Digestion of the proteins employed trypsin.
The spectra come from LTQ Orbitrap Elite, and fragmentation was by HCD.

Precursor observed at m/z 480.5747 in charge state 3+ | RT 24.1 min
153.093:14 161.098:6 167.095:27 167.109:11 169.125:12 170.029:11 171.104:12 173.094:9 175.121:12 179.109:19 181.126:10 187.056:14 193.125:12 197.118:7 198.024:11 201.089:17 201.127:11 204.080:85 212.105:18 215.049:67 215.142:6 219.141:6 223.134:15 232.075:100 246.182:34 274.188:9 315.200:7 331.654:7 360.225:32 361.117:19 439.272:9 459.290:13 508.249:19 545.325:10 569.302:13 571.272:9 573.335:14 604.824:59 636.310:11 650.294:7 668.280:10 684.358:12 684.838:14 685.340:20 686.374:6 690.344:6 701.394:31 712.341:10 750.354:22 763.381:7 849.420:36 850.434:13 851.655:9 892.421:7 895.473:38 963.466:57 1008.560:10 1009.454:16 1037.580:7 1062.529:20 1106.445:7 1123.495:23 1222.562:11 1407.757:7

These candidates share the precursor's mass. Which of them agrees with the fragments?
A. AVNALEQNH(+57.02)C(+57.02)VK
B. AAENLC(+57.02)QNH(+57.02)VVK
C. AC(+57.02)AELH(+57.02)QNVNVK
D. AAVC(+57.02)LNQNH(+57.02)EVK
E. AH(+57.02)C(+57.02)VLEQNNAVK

AC(+57.02)AELH(+57.02)QNVNVK, candidate C. The number of matched b and y ions is 2 for A, 2 for B, 11 for C, 3 for D and 4 for E.

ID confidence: 0.90
Assignments: y2 at 246.182, y3 at 360.225, y4 at 459.290, y5 at 573.335, y6 at 701.394, y7 at 895.473, y8 at 1008.560, y9^2+ at 569.302, y10^2+ at 604.824, y11^2+ at 684.838, b2 at 232.075, a2 at 204.080, internal C(+57.02)AE at 361.117, internal AELH(+57.02) at 508.249, y11^2+ isotope at 685.340